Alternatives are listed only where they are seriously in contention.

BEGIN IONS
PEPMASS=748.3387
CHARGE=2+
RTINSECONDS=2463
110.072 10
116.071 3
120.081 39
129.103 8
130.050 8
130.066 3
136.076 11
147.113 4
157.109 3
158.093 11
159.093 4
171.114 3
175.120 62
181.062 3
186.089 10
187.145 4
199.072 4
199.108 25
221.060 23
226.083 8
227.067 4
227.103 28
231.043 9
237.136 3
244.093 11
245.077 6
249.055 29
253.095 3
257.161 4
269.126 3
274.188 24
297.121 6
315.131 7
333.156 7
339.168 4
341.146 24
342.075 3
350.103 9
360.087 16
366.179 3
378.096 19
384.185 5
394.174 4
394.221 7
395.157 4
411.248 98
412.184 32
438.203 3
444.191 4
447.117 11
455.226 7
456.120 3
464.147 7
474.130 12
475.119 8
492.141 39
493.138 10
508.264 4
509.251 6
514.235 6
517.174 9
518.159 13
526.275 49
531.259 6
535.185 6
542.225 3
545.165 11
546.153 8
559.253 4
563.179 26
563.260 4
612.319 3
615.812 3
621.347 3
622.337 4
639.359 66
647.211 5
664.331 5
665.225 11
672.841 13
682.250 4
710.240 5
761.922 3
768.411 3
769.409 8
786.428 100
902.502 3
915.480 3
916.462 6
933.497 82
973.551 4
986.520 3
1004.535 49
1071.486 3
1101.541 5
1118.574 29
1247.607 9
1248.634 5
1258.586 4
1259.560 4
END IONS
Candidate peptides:
- C(triox)PENAFFLDHVR (confidence 0.90)
Molecular formula: C65H94N18O21S
Theoretical neutral mass: 1494.6562 Da
Error: +4.5 ppm
Matched intensity: 83%
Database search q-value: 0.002
Protein match: Unconventional myosin-Ic (MYO1C, O00159)
Protein positions: 802-813
Taxon: Homo sapiens
Observed mass: 1494.663 Da
Annotation: 110.072 (immonium H), 120.081 (immonium F), 157.109 (y_1-H2O), 158.093 (y_1-NH3), 175.120 (y_1), 186.089 (internal NA), 199.108 (internal PE-CO), 221.060 (a_2), 226.083 (internal EN-H2O), 227.103 (internal PE), 231.043 (b_2-H2O), 237.136 (internal HV), 244.093 (internal EN), 249.055 (b_2), 253.095 (internal DH), 257.161 (y_2-NH3), 274.188 (y_2), 297.121 (internal ENA-H2O), 315.131 (internal ENA), 333.156 (internal NAF), 341.146 (internal PEN), 350.103 (a_3), 360.087 (b_3-H2O), 366.179 (internal LDH), 378.096 (b_3), 394.221 (y_3-NH3), 411.248 (y_3), 412.184 (internal PENA), 464.147 (a_4), 474.130 (b_4-H2O), 475.119 (b_4-NH3), 492.141 (b_4), 508.264 (y_4-H2O), 509.251 (y_4-NH3), 526.275 (y_4), 535.185 (a_5), 545.165 (b_5-H2O), 546.153 (b_5-NH3), 559.253 (internal PENAF), 563.179 (b_5), 621.347 (y_5-H2O), 622.337 (y_5-NH3), 639.359 (y_5), 664.331 (y_11-NH3(2+)), 672.841 (y_11(2+)), 682.250 (a_6), 710.240 (b_6), 768.411 (y_6-H2O), 769.409 (y_6-NH3), 786.428 (y_6), 915.480 (y_7-H2O), 916.462 (y_7-NH3), 933.497 (y_7), 986.520 (y_8-H2O), 1004.535 (y_8), 1101.541 (y_9-NH3), 1118.574 (y_9)

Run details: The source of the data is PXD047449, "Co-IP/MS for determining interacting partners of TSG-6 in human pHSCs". The specimen is from Homo sapiens. Sample details: material: primary hepatic stellate cells; treatment: recombinant His-tagged TSG-6; time: 2 h; extract: anti-His tag co-immunoprecipitation. The proteins underwent trypsin digestion. Peptides were fragmented with HCD and the spectra were recorded on Orbitrap Fusion.